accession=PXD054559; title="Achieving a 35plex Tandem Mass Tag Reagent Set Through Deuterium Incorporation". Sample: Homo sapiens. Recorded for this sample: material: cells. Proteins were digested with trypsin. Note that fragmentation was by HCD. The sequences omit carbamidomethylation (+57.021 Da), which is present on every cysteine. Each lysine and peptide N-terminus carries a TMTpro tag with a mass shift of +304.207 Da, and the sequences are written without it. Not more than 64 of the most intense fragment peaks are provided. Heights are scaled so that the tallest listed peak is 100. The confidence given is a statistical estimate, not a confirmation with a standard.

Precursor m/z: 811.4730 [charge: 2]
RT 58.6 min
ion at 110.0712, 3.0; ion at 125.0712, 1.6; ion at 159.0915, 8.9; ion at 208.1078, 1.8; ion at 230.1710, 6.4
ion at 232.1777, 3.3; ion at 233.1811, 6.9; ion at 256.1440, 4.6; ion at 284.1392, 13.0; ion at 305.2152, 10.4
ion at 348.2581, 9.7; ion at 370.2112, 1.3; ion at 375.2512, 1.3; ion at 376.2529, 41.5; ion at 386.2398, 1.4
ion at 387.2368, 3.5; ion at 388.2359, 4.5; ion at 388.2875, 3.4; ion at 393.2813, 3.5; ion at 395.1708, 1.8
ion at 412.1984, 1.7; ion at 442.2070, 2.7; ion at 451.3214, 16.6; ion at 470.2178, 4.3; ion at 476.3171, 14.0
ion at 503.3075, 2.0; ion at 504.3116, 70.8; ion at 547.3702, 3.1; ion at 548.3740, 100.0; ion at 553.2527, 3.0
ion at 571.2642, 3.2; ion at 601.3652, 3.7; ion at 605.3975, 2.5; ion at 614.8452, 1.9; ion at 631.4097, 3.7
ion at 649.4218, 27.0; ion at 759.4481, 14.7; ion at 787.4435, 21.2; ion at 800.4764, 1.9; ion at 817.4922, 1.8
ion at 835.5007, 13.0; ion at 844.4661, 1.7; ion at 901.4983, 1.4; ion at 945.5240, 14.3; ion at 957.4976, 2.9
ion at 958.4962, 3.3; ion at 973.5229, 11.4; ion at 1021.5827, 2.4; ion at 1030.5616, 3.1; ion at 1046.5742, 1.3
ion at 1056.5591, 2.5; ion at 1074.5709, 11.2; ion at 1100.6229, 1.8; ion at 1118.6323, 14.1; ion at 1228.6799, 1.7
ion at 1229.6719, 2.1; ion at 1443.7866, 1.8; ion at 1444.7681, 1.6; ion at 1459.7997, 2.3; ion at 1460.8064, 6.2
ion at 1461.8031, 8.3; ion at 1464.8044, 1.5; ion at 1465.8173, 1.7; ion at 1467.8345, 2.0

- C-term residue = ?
  Lysine [K].

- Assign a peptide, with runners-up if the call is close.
  AQPWWTPK (0.99)

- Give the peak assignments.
  451.32 -> y1 | 548.37 -> y2 | 649.42 -> y3 | 835.50 -> y4 | 1021.58 -> y5 | 1118.63 -> y6 | 376.25 -> b1 | 504.31 -> b2 | 601.37 -> b3 | 787.44 -> b4 | 973.52 -> b5 | 1074.57 -> b6 | 631.41 -> y3-H2O | 817.49 -> y4-H2O | 1100.62 -> y6-H2O | 1228.68 -> y7-H2O | 1229.67 -> y7-NH3 | 614.85 -> y7-H2O++ | 1056.56 -> b6-H2O | 348.26 -> a1 | 476.32 -> a2 | 759.45 -> a4 | 945.52 -> a5 | 1046.57 -> a6 | 256.14 -> internal-PW-CO | 284.14 -> internal-PW | 412.20 -> internal-QPW | 470.22 -> internal-PWW | 571.26 -> internal-PWWT | 159.09 -> imm W | 305.22 -> intact tag

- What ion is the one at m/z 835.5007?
  m/z 835.5007 is assigned as y4, that is, the last 4 residues (WTPK), charge 1+.

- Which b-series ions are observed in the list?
  b1, b2, b3, b4, b5 and b6.

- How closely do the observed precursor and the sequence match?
  By calculation the m/z is 811.4709, which means an error of +2.5 ppm.

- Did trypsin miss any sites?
  Missed sites: 0.